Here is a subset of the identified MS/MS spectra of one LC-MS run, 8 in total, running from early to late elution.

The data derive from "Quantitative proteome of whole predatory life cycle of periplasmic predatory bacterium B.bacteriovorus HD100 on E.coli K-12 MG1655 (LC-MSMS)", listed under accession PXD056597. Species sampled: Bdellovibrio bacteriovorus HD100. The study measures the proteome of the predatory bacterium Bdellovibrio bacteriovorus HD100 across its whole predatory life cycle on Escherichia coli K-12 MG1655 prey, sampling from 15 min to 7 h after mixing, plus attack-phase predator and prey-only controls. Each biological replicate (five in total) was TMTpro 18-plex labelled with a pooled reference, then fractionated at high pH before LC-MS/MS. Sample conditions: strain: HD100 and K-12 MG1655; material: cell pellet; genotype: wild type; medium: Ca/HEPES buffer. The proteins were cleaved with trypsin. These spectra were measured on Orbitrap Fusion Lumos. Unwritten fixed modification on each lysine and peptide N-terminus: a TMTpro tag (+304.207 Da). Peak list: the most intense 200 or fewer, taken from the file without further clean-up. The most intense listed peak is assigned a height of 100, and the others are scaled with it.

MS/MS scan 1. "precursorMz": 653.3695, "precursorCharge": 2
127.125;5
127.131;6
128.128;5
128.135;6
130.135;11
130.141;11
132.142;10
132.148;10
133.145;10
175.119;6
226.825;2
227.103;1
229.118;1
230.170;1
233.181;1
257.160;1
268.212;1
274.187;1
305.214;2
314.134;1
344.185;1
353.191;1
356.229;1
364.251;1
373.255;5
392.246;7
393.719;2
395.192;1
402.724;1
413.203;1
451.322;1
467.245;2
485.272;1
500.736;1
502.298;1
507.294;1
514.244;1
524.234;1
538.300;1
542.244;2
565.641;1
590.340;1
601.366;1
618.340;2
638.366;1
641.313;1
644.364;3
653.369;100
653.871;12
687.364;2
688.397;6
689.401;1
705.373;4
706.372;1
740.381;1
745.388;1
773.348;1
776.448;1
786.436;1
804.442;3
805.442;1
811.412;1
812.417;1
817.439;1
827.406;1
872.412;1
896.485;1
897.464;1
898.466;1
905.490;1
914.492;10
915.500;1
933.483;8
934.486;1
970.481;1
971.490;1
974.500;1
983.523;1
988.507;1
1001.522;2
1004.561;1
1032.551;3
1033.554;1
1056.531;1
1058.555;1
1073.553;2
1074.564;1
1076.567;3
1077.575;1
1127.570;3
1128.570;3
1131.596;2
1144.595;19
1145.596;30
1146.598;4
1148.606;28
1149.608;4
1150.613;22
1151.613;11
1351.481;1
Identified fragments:
653.369  precursor++
653.871  precursor++ 13C
130.141  reporter
130.135  reporter
132.142  reporter
914.492  y8+
132.148  reporter
133.145  reporter
933.483  b6+
392.246  b1+
175.119  y1+
127.131  reporter
688.397  y6+
128.135  reporter
373.255  y3+
127.125  reporter
128.128  reporter
705.373  b4+
1032.551  b7+
644.364  precursor-H2O++
804.442  b5+
618.340  b3+
687.364  b4-H2O+
305.214  intact tag
542.244  internal PESVE
364.251  a1+
257.160  y2-NH3+
915.500  y8+ 13C
641.313  internal PESVEV
314.134  internal PES
897.464  y8-NH3+
905.490  a6+
274.187  y2+
502.298  y4+
601.366  y5+
356.229  y3-NH3+
934.486  b6+ 13C
776.448  a5+
413.203  internal PESV
817.439  y7+
1004.561  a7+
786.436  b5-H2O+
689.401  y6+ 13C
1033.554  b7+ 13C
485.272  y4-NH3+
706.372  b4+ 13C
898.466  y8-NH3+ 13C
805.442  b5+ 13C
896.485  y8-H2O+
590.340  a3+
Leading candidate: SPESVEVVR [very strong, 99%]

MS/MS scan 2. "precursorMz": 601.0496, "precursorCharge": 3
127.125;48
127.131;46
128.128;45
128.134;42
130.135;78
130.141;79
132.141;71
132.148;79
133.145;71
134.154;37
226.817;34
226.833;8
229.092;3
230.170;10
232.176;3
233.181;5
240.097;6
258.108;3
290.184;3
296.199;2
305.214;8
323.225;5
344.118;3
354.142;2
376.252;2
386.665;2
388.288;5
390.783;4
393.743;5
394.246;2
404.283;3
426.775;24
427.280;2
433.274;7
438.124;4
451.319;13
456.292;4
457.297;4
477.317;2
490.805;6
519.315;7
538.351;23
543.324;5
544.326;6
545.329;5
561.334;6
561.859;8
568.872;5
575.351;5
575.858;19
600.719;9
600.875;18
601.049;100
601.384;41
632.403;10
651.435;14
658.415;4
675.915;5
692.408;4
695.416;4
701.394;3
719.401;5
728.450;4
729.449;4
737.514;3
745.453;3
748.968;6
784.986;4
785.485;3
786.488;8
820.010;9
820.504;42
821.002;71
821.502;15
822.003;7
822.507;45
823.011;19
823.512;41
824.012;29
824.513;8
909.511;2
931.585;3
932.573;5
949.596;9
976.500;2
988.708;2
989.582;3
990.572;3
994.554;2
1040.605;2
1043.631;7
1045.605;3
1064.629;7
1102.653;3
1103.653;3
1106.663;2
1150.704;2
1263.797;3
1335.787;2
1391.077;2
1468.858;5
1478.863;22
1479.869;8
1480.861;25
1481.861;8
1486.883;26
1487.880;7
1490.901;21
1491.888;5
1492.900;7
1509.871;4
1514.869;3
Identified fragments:
601.049  precursor+++
132.148  reporter
130.141  reporter
130.135  reporter
133.145  reporter
132.141  reporter
127.125  reporter
127.131  reporter
128.128  reporter
128.134  reporter
601.384  precursor+++ 13C
134.154  reporter
426.775  b2++
538.351  y2+
575.858  b5++
651.435  y3+
451.319  y1+
632.403  b6++
949.596  y6+
305.214  intact tag
519.315  b4++
1064.629  y7+
490.805  b3++
932.573  y6-NH3+
675.915  b7++
1263.797  b6+
737.514  b1+
931.585  y6-H2O+
427.280  b2++ 13C
1150.704  b5+
Leading candidate: KDQGLLSK [very strong, 99%]

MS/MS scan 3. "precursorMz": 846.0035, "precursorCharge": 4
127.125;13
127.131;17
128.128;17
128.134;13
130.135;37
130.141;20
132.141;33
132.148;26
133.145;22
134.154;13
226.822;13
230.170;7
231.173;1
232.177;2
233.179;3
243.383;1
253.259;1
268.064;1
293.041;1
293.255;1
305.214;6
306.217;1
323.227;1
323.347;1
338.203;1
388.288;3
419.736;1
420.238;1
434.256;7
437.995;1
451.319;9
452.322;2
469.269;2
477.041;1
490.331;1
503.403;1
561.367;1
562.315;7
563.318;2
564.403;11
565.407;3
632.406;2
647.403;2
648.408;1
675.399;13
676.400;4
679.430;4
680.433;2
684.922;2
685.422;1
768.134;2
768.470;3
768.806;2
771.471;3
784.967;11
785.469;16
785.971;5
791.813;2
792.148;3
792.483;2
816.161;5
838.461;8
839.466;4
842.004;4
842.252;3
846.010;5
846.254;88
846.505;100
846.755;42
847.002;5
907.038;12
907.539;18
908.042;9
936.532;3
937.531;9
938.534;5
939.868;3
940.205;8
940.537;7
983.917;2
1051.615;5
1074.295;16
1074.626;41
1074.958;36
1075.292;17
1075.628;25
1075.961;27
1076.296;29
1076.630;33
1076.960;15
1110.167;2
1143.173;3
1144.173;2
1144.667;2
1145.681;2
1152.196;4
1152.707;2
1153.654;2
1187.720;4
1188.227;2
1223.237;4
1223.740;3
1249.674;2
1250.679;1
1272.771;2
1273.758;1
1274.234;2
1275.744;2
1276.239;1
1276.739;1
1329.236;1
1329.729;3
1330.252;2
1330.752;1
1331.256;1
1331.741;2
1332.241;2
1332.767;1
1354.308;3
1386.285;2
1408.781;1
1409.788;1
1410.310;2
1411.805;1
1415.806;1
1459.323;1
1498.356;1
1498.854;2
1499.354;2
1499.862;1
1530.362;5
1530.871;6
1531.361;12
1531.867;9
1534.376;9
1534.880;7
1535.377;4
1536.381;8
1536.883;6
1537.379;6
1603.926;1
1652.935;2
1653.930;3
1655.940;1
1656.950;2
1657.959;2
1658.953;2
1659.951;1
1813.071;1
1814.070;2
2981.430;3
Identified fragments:
130.135  reporter
132.141  reporter
132.148  reporter
133.145  reporter
130.141  reporter
907.539  y10++ 13C
128.128  reporter
127.131  reporter
785.469  b9++ 13C
127.125  reporter
128.134  reporter
675.399  b3+
134.154  reporter
907.038  y10++
784.967  b9++
564.403  y2+
451.319  y1+
908.042  y10++ 13C2
937.531  b5+
838.461  b4+
940.205  b17+++ 13C
562.315  b2+
434.256  b1+
940.537  b17+++ 13C2
305.214  intact tag
785.971  b9++ 13C2
938.534  b5+ 13C
1223.237  b14++
676.400  b3+ 13C
679.430  y3+
839.466  b4+ 13C
768.470  y12+++ 13C
565.407  y2+ 13C
792.148  y13+++ 13C
939.868  b17+++
936.532  y5+
1223.740  b14++ 13C
792.483  y13+++ 13C2
647.403  a3+
452.322  y1+ 13C
1814.070  y10+ 13C
680.433  y3+ 13C
768.134  y12+++
791.813  y13+++
632.406  internal AAGK
684.922  y6++
563.318  b2+ 13C
768.806  y12+++ 13C2
1813.071  y10+
685.422  y6++ 13C
561.367  internal AGK
648.408  a3+ 13C
306.217  intact tag 13C
Leading candidate: EQIYVAAGKPLSFKQEDIK [very strong, 99%]

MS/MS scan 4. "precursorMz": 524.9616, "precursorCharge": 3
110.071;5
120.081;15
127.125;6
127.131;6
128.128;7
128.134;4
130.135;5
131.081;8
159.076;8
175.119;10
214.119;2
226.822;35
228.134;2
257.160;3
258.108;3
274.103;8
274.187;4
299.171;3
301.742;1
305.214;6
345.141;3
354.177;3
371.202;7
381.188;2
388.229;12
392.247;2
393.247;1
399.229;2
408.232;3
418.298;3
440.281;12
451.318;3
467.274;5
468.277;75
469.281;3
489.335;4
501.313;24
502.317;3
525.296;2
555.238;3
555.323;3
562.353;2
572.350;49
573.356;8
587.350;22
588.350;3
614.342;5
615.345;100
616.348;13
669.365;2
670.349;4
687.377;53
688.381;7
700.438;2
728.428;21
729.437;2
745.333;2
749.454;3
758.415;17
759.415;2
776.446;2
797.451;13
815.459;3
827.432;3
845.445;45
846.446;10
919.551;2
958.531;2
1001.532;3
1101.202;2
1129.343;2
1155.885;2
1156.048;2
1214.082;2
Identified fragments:
615.345  b2+
468.277  b1+
687.377  y6+
572.350  y5+
845.445  y8+
501.313  y4+
587.350  a2+
728.428  b3+
758.415  y7+
120.081  immonium F
616.348  b2+ 13C
797.451  b4-H2O+
388.229  y3+
440.281  a1+
175.119  y1+
846.446  y8+ 13C
159.076  internal SA
274.103  internal SAD
131.081  internal SA-CO
573.356  y5+ 13C
371.202  y3-NH3+
688.381  y6+ 13C
128.128  reporter
127.131  reporter
127.125  reporter
305.214  intact tag
130.135  reporter
274.187  y2+
128.134  reporter
670.349  y6-NH3+
815.459  b4+
258.108  internal ADA
1001.532  b6+
469.281  b1+ 13C
502.317  y4+ 13C
345.141  internal SADA
257.160  y2-NH3+
299.171  internal ALN
827.432  y8-H2O+
588.350  a2+ 13C
555.323  y5-NH3+
958.531  y9+
759.415  y7+ 13C
228.134  internal LN
669.365  y6-H2O+
700.438  a3+
729.437  b3+ 13C
214.119  internal NV
Leading candidate: YFISADALNVR [very strong, 99%]

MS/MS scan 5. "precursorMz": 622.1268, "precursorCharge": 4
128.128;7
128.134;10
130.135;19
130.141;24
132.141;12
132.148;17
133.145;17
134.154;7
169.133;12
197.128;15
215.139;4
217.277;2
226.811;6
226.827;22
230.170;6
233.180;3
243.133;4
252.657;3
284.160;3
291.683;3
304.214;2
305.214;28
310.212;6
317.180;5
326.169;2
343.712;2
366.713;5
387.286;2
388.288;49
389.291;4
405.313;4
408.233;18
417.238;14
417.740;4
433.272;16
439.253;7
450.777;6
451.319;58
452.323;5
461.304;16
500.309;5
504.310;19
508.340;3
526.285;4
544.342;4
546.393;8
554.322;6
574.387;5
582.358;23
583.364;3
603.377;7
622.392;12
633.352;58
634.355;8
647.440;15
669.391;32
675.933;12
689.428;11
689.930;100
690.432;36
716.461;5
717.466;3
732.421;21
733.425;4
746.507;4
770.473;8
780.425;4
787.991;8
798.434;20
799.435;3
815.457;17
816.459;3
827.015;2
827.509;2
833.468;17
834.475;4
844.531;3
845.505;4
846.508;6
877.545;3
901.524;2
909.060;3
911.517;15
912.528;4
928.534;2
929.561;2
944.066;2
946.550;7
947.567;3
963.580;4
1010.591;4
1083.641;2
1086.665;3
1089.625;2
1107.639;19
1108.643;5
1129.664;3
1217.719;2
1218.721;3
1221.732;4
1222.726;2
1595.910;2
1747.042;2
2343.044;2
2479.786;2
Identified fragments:
689.930  b7++
451.319  y1+
633.352  b3+
690.432  b7++ 13C
669.391  y3+
305.214  intact tag
130.141  reporter
582.358  y2+
732.421  b4+
798.434  y4+
504.310  b2+
1107.639  y7+
130.135  reporter
133.145  reporter
132.148  reporter
833.468  b5+
815.457  b5-H2O+
433.272  b1+
197.128  internal PV
647.440  internal TLK
911.517  y5+
169.133  internal PV-CO
132.141  reporter
128.134  reporter
546.393  internal LK
770.473  y8++
787.991  b9++
634.355  b3+ 13C
128.128  reporter
946.550  b6+
134.154  reporter
439.253  internal PVLE
554.322  y7++
310.212  internal PVL
452.323  y1+ 13C
1108.643  y7+ 13C
215.139  internal TL
733.425  b4+ 13C
834.475  b5+ 13C
912.528  y5+ 13C
780.425  y4-H2O+
526.285  internal PVLES
1010.591  y6+
746.507  internal VTLK
243.133  internal LE
816.459  b5-H2O+ 13C
799.435  y4+ 13C
844.531  b10++
909.060  b11++
291.683  y2++
583.364  y2+ 13C
877.545  y10++
1089.625  y7-H2O+
827.509  y9++ 13C
928.534  b6-H2O+
827.015  y9++
Leading candidate: QAEVTLKPVLESMK [very strong, 99%]

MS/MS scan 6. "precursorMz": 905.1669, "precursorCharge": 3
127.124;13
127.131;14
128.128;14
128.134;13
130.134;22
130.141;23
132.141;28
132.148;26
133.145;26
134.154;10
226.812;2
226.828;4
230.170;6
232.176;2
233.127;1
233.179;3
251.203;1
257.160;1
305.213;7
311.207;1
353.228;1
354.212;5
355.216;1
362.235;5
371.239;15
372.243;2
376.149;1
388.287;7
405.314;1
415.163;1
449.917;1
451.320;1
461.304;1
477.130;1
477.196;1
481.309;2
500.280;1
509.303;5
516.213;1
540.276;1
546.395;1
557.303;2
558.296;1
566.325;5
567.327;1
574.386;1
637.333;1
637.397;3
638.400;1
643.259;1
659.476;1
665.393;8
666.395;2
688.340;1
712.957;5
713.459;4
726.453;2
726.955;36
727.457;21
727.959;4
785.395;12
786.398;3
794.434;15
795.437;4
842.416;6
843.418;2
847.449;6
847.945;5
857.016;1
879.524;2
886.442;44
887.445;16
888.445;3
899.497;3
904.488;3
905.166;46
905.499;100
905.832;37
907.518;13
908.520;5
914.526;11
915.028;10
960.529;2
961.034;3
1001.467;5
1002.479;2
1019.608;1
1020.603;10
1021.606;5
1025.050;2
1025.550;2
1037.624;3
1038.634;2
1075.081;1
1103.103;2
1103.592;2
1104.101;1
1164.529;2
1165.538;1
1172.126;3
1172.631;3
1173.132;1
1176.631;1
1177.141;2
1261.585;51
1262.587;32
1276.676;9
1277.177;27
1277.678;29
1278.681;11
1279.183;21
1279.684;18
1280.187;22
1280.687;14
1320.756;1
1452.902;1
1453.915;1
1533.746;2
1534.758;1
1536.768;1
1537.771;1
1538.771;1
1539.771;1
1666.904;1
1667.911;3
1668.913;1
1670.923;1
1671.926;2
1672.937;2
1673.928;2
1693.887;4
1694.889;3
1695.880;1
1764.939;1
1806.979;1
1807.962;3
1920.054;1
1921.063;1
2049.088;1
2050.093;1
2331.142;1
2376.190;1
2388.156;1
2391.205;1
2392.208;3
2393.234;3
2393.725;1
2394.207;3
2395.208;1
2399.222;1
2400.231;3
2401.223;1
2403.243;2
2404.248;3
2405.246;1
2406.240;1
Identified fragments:
905.499  precursor+++ 13C
1261.585  y11+
905.166  precursor+++
886.442  y8+
905.832  precursor+++ 13C2
726.955  b8++
1262.587  y11+ 13C
132.141  reporter
132.148  reporter
133.145  reporter
130.141  reporter
130.134  reporter
727.457  b8++ 13C
887.445  y8+ 13C
371.239  y3+
794.434  b5+
128.128  reporter
127.131  reporter
128.134  reporter
907.518  b6+
127.124  reporter
785.395  y7+
914.526  b11++
1020.603  b7+
915.028  b11++ 13C
134.154  reporter
665.393  b4+
305.213  intact tag
847.449  y12++
1021.606  b7+ 13C
354.212  y3-NH3+
1001.467  y9+
509.303  b2+
566.325  b3+
908.520  b6+ 13C
847.945  y12++ 13C
362.235  b1+
1693.887  y12+
727.959  b8++ 13C2
795.437  b5+ 13C
637.397  a4+
961.034  y14++ 13C
1694.889  y12+ 13C
888.445  y8+ 13C2
786.398  y7+ 13C
899.497  precursor-NH3+++
1172.126  b16++
1172.631  b16++ 13C
960.529  y14++
557.303  y5+
1164.529  y10+
1002.479  y9+ 13C
1025.550  y15++ 13C
372.243  y3+ 13C
1177.141  y18++ 13C
481.309  a2+
1103.103  y17++
1025.050  y15++
879.524  a6+
666.395  b4+ 13C
857.016  b10++
2049.088  y15+
1165.538  y10+ 13C
567.327  b3+ 13C
1695.880  y12+ 13C2
659.476  internal LLK
1921.063  y14+ 13C
2050.093  y15+ 13C
415.163  internal PMGE
638.400  a4+ 13C
546.395  internal LK
1452.902  b8+
1806.979  y13+
1176.631  y18++
1453.915  b8+ 13C
1173.132  b16++ 13C2
1920.054  y14+
500.280  y4+
353.228  y3-H2O+
257.160  y2-NH3+
376.149  internal PYD
688.340  y6+
355.216  y3-NH3+ 13C
477.196  internal PYDT
540.276  y5-NH3+
Leading candidate: GFGVELLKPYDTPMGEPVR [very strong, 99%]

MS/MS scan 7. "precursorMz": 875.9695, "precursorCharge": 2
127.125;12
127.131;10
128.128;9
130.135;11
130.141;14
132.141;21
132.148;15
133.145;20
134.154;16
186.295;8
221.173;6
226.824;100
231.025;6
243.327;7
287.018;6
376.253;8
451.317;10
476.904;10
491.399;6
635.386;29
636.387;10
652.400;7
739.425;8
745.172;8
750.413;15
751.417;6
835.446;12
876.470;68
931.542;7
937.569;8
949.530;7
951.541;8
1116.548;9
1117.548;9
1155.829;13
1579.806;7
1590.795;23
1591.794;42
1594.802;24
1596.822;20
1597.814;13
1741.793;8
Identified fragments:
635.386  y5+
132.141  reporter
133.145  reporter
134.154  reporter
750.413  y6+
132.148  reporter
130.141  reporter
127.125  reporter
130.135  reporter
127.131  reporter
636.387  y5+ 13C
128.128  reporter
1117.548  b7+ 13C
1116.548  b7+
739.425  b4+
376.253  b1+
652.400  b3+
751.417  y6+ 13C
Leading candidate: ALYSFDDFLISR [strong, 90%]

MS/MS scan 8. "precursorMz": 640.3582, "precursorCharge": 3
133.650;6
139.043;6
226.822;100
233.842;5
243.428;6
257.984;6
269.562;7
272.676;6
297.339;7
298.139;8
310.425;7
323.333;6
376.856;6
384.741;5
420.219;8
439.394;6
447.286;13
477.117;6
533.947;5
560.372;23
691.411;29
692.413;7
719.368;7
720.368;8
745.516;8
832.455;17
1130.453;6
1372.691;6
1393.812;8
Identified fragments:
691.411  b4+
560.372  b3+
832.455  y8+
447.286  b2+
298.139  internal PAE
420.219  y4+
719.368  y7+
692.413  b4+ 13C
Leading candidate: AALMPAEVIDALSSAR [strong, 90%]